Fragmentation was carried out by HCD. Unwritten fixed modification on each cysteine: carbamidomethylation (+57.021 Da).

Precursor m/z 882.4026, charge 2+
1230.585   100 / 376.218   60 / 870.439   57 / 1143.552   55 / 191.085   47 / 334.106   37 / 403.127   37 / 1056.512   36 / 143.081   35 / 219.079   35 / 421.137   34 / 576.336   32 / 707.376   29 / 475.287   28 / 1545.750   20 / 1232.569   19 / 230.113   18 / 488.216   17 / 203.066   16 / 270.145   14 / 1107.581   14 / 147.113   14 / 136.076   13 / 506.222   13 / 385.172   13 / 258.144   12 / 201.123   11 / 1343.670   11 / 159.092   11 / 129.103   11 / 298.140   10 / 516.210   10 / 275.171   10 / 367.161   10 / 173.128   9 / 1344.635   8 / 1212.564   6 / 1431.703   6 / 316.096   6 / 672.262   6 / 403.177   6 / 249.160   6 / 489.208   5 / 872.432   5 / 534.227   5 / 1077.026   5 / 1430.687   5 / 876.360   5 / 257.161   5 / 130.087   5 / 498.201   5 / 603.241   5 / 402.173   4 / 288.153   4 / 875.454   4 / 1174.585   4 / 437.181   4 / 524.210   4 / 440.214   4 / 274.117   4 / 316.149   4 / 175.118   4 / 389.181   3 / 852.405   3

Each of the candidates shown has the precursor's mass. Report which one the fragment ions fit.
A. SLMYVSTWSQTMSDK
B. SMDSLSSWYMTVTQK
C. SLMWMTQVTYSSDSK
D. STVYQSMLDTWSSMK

B
Counting the matched b and y ions gives 2 for A, 17 for B, 2 for C and 2 for D.

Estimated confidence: 99%
Ions assigned: 129.103 y_1-H2O+, 130.087 y_1-NH3+, 136.076 Y immonium, 147.113 y_1+, 159.092 W immonium, 173.128 internal SL-CO, 191.085 a_2+, 201.123 internal SL, 203.066 internal DS, 219.079 b_2+, 230.113 internal TQ, 257.161 y_2-H2O+, 258.144 y_2-NH3+, 270.145 internal SLS-H2O, 274.117 internal SW, 275.171 y_2+, 288.153 internal SLS, 298.140 internal DSL-H2O, 316.096 b_3-H2O+, 316.149 internal DSL, 334.106 b_3+, 376.218 y_3+, 403.127 b_4-H2O+, 421.137 b_4+, 437.181 internal SWY, 475.287 y_4+, 516.210 b_5-H2O+, 534.227 b_5+, 576.336 y_5+, 603.241 b_6-H2O+, 707.376 y_6+, 870.439 y_7+, 876.360 b_8-H2O+, 1056.512 y_8+, 1143.552 y_9+, 1212.564 y_10-H2O+, 1230.585 y_10+, 1343.670 y_11+, 1430.687 y_12+, 1431.703 y_12+ isotope, 1545.750 y_13+